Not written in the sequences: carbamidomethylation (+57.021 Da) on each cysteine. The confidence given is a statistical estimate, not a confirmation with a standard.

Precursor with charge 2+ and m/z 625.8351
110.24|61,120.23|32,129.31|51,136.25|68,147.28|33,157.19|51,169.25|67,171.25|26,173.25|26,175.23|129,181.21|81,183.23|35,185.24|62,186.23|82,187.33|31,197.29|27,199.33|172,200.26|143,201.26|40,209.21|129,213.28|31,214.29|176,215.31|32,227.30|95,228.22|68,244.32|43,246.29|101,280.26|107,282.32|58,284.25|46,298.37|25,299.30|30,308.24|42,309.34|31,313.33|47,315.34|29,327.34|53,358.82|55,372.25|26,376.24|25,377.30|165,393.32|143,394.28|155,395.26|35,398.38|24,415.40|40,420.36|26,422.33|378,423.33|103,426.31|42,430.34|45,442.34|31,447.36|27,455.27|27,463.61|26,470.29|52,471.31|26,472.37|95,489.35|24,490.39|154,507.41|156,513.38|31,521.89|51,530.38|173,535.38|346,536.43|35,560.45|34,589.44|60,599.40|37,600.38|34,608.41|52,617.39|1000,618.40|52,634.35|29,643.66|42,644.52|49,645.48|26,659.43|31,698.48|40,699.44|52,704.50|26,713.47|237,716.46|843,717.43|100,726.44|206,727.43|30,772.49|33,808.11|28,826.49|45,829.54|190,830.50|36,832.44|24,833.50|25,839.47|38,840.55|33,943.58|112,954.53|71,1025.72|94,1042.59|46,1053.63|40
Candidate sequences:
* (pyro)-QPVNIVSHFAR	confident, 99%
Chemical formula: C57H87N17O15 | Cleavages seen: 9 of 10
Identified fragments: 110.24 is immonium H | 120.23 is immonium F | 157.19 is y1-H2O | 175.23 is y1 | 181.21 is a2 | 209.21 is b2 | 246.29 is y2 | 280.26 is a3 | 308.24 is b3 | 376.24 is y3-NH3 | 393.32 is y3 | 394.28 is a4 | 422.33 is b4 | 423.33 is b4 13C | 472.37 is y8++ | 507.41 is a5 | 530.38 is y4 | 535.38 is b5 | 536.43 is b5 13C | 599.40 is y5-H2O | 617.39 is y5 | 618.40 is y5 13C | 634.35 is b6 | 698.48 is y6-H2O | 699.44 is y6-NH3 | 704.50 is b7-NH3 | 716.46 is y6 | 717.43 is y6 13C | 829.54 is y7 | 943.58 is y8 | 1025.72 is y9-NH3 | 1042.59 is y9

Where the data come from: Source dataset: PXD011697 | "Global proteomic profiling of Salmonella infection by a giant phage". The biological source of the sample is Salmonella phage SPN3US. Sample details: material: cells; medium: M9CA medium with glucose. Protease used: trypsin. Mass spectrometer used: Orbitrap Fusion Lumos. Fragment tolerance: 0.5 m/z.